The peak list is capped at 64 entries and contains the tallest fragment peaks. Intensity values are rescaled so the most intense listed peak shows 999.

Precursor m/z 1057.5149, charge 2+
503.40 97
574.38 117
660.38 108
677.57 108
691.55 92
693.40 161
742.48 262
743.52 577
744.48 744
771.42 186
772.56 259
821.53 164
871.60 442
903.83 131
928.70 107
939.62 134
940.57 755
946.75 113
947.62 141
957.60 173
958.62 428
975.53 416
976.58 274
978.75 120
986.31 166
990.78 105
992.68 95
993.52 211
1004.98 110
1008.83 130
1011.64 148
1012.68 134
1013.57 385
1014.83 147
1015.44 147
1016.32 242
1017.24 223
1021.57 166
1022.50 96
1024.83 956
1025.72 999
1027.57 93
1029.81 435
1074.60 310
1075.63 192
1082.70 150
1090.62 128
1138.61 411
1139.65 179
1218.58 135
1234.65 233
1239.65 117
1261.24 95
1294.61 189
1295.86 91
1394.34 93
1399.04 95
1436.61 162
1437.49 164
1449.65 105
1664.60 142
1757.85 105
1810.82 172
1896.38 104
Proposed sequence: (itraq8)-SSIVM(ox)GEPISQSSSNSSP
Probability correct: 90%
Modifications: an iTRAQ 8-plex tag on the N-terminus and oxidation on M5
Formula: C79[13C]7H144N23[15N]O35S
Theoretical neutral mass: 2113.0152 Da
Bonds covered: 5 of 17
Source protein: Polyribonucleotide nucleotidyltransferase 1, mitochondrial (Pnpt1, G3V6G7)
Protein positions: 767-784
Neutral mass: 2113.015 Da
Peak labels: y10 993.52; y11 1090.62; b4 691.55; b7 1024.83; b9 1234.65; b11 1449.65; b3-H2O 574.38

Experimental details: Species: Rattus rattus. The sample: material: INS-1E insulinoma cells; strain: INS-1E. Digestion enzyme: trypsin. Instrument and fragmentation method: LTQ Orbitrap Velos, CID. Fragments were measured at unit resolution, so match them within 0.5 m/z.